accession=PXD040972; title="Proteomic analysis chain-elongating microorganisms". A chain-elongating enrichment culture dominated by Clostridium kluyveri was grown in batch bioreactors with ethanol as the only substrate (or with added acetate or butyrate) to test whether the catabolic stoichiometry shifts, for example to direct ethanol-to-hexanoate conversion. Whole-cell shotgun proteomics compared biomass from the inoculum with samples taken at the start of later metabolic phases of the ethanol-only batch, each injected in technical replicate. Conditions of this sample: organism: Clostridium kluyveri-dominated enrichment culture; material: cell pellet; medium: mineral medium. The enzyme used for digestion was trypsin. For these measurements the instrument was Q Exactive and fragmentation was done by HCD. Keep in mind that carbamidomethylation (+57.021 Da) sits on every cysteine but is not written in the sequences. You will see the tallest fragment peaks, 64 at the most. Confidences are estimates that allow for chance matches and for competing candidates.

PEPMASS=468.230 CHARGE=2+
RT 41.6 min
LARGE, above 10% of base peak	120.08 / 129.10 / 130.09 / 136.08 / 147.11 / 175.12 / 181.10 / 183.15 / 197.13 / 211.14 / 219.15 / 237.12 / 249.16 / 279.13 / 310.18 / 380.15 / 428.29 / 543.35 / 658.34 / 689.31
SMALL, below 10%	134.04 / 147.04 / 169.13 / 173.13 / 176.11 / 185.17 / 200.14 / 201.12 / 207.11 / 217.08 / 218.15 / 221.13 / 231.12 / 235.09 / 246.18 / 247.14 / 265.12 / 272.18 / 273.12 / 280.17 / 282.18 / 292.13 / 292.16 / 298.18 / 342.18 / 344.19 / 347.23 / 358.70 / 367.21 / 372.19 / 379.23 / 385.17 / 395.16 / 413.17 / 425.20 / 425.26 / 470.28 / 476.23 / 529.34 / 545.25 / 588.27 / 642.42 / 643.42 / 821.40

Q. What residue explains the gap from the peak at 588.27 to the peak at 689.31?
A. A difference of 101.04 is observed; it matches threonine (T), residue mass 101.05.

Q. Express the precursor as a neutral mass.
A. (m/z − 1.00728) × 2 = 934.445 Da.

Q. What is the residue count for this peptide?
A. Residues: 7.

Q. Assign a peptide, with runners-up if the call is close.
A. FVTYDYK - 0.98

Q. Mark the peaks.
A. 120.08 F immonium, 136.08 Y immonium, 129.10 y1-H2O, 219.15 a2, 147.11 y1, 310.18 y2, 130.09 y1-NH3, 689.31 y5, 380.15 int TYD, 237.12 int TY-CO, 173.13 int VT-CO, 201.12 int VT, 425.20 y3, 265.12 int TY, 247.14 b2, 588.27 y4, 292.16 y2-H2O

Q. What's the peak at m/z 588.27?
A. The m/z 588.27 peak is y4, meaning the last 4 residues (YDYK), charge 1+.